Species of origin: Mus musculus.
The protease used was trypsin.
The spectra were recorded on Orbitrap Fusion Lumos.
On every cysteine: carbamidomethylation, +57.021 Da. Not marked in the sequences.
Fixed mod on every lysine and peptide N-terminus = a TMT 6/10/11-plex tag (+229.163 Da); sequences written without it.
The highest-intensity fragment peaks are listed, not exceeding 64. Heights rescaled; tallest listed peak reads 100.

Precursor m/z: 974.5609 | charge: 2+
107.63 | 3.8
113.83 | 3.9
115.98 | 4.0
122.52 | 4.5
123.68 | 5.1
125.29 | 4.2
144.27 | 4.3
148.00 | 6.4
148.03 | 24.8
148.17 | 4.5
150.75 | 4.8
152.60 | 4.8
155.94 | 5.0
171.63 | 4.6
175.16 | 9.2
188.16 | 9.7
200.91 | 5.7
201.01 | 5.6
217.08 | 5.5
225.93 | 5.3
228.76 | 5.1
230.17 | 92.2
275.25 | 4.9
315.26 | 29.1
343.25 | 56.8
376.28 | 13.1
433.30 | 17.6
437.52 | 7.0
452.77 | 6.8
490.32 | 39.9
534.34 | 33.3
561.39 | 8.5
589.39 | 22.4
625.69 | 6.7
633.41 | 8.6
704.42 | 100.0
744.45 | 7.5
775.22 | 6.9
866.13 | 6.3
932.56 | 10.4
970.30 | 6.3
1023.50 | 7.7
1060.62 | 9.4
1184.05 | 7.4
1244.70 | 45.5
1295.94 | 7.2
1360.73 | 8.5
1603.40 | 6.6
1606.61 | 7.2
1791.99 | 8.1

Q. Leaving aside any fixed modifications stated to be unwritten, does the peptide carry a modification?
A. No reportable modification.

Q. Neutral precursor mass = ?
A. Evaluating 2 × (m/z − 1.00728) gives 1947.107 Da.

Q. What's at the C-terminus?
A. K, lysine.

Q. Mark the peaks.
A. y(1) +K at 376.28, y(2) +G at 433.30, y(3) +T at 534.34, y(4) +V at 633.41, y(7) +GLE at 932.56, y(8) +Q at 1060.62, y(10) +PS at 1244.70, b(1) +L at 343.25, b(2) +F at 490.32, b(3) +V at 589.39, b(4) +D at 704.42, y(5)-H2O at 744.45, a(1) at 315.26, a(3) at 561.39, whole tag at 230.17

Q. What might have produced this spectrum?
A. {"LFVDPSQGLEVTGK": "firm, 99%"}

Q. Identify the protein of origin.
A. Inter alpha-trypsin inhibitor, heavy chain 4 (Itih4, A6X935), residues 773 to 786.

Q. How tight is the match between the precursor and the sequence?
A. Calc. m/z 974.5614, error -0.5 ppm.

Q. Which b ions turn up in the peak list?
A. b1, b2, b3 and b4.